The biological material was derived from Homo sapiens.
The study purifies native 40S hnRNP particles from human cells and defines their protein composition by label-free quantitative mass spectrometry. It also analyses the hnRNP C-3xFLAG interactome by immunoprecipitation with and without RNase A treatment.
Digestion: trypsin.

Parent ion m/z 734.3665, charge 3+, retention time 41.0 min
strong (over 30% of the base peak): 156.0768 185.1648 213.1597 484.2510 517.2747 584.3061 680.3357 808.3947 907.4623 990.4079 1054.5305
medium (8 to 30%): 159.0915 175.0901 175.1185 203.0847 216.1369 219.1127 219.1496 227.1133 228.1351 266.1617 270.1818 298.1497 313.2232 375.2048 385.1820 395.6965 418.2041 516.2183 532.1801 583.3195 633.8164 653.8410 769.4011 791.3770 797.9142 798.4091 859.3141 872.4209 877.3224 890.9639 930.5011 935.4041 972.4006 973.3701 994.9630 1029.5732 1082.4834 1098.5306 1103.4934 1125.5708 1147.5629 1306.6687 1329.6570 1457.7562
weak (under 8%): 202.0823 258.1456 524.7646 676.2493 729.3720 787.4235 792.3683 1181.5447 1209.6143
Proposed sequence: IVGC(+47.98)SVHKGFAFVQYVNER 90%
Elemental formula: C98H149N27O29S | Cleavages seen: 14 of 18 | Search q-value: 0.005 | Taxon: Homo sapiens | Order not fixed by the main ion series: I1-V2, S5-V6, G9-F10, N17-E18
Explained peaks: 175.1185 [y1], 418.2041 [y3], 517.2747 [y4], 680.3357 [y5], 808.3947 [y6], 907.4623 [y7], 1054.5305 [y8], 1125.5708 [y9], 1329.6570 [y11], 1457.7562 [y12], 729.3720 [y12++], 797.9142 [y13++], 890.9639 [y15++], 994.9630 [y17++], 213.1597 [b2], 270.1818 [b3], 872.4209 [b8], 1147.5629 [b11], 791.3770 [y6-NH3], 395.6965 [y6-H2O++], 185.1648 [a2], 219.1127 [int(FA)], 228.1351 [int(VQ)], 266.1617 [int(HK)], 375.2048 [int(FVQ)], 798.4091 [y13++ 13C]